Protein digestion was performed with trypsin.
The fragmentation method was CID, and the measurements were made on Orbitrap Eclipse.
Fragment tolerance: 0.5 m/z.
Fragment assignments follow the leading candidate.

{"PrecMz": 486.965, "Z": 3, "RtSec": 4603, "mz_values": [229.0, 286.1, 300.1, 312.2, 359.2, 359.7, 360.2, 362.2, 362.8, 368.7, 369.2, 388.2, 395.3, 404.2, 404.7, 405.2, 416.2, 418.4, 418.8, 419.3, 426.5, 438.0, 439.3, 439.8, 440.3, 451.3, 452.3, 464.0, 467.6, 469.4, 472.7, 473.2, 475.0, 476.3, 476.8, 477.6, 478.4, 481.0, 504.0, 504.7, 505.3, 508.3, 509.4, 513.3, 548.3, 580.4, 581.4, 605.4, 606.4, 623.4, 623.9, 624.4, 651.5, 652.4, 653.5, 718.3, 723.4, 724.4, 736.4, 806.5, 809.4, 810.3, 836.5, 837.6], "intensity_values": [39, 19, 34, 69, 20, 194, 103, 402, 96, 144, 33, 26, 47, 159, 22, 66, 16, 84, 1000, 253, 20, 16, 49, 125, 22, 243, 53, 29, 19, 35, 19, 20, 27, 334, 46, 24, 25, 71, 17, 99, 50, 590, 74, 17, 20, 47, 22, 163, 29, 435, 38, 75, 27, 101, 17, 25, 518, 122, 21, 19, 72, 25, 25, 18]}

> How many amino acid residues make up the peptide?
8 amino acid residues.

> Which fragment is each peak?
451.3 (y1), 508.3 (y2), 623.4 (y3), 736.4 (y4), 368.7 (y4(2+)), 505.3 (b2), 652.4 (b3), 723.4 (b4), 362.2 (b4(2+)), 836.5 (b5), 418.8 (b5(2+)), 476.3 (b6(2+)), 504.7 (b7(2+)), 605.4 (y3-H2O), 359.7 (y4-H2O(2+)), 404.2 (y5(2+) or b1), 452.3 (y1 13C), 509.4 (y2 13C), 653.5 (b3 13C), 724.4 (b4 13C)

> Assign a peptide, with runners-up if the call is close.
(+304.21)-VTFALDGK(+304.21)
Reliability: almost certain
Not ruled out: none

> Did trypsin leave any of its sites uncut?
None present.